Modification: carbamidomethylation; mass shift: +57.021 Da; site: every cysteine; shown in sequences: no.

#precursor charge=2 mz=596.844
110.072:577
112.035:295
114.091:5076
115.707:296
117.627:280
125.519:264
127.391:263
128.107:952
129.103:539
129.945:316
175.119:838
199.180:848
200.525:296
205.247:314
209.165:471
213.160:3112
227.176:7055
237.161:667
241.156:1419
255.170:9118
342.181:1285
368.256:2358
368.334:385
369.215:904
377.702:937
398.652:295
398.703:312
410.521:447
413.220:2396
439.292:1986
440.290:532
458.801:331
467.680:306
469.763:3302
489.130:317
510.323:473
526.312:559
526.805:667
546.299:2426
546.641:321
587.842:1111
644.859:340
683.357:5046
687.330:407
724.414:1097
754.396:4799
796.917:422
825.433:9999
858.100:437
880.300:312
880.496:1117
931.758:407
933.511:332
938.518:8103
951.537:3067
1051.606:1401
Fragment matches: y1 175.119 | y5 546.299 | y6 683.357 | y6^2 342.181 | y7 754.396 | y7^2 377.702 | y8 825.433 | y8^2 413.220 | y9 938.518 | y9^2 469.763 | y10 1051.606 | b2 255.170 | b3 368.256 | b4 439.292 | b5 510.323 | b2-H2O 237.161 | a1 114.091 | a2 227.176 | p-H2O^2 587.842 | imm. H 110.072
Peptide: [Acetyl]-VLIAAHGNSLR (near certain, 99%)
Modified residues: acetylation on the N-terminus
Cleavages seen: 7 of 10
Residues whose order the peaks leave open: G7-L10

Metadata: The biological source of the sample is Homo sapiens. The proteins had been digested by trypsin. These are HCD spectra.